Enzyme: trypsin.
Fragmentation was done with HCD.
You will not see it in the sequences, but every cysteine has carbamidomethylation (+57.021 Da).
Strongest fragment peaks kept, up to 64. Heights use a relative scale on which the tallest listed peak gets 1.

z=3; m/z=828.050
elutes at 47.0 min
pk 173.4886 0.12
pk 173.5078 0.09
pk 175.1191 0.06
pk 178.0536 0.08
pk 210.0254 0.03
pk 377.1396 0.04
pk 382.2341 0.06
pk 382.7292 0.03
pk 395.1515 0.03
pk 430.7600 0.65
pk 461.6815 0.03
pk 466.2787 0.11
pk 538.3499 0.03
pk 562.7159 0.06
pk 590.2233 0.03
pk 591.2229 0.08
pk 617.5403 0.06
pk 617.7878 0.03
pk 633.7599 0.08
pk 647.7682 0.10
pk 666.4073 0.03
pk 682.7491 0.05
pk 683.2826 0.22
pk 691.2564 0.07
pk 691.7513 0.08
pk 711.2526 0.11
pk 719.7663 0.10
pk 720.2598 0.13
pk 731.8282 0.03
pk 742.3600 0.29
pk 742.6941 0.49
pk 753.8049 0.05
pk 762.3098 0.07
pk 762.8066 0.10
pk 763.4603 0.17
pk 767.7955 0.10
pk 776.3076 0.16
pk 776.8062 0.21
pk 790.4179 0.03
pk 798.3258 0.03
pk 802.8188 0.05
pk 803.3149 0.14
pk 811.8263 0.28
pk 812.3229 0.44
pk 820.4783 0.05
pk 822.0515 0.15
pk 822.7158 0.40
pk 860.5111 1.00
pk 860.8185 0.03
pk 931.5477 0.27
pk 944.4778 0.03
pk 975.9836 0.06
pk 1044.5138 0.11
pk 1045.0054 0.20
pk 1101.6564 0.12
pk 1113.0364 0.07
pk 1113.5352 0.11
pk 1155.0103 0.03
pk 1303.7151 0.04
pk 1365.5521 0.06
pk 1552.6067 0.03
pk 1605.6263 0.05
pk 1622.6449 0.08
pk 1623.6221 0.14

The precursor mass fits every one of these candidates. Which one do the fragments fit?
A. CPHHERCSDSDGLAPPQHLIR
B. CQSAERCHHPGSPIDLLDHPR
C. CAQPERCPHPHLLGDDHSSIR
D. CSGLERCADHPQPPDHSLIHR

A fits best. b and y ion matches: 21 for A, 1 for B, 2 for C and 2 for D.

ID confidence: 0.99
Fragment assignments: y1 = 175.12 | b3-H2O = 377.14 | y6++ = 382.23 | b3 = 395.15 | y7++ = 430.76 | y8++ = 466.28 | y4 = 538.35 | b9++ = 590.22 | y5 = 666.41 | b11-NH3++ = 682.75 | b11++ = 691.26 | b12-NH3++ = 711.25 | b12++ = 719.77 | y19+++ = 742.36 | y19+++ isotope = 742.69 | y6 = 763.46 | b13-NH3++ = 767.80 | b13++ = 776.31 | b13++ isotope = 776.81 | b14-H2O++ = 802.82 | b14-NH3++ = 803.31 | b14++ = 811.83 | b14++ isotope = 812.32 | parent-H2O+++ = 822.05 | y7 = 860.51 | y8 = 931.55 | y17++ = 975.98 | y18++ = 1044.51 | y10 = 1101.66 | y19++ = 1113.04 | y19++ isotope = 1113.54 | y12 = 1303.72 | b14-NH3 = 1605.63 | b14 = 1622.64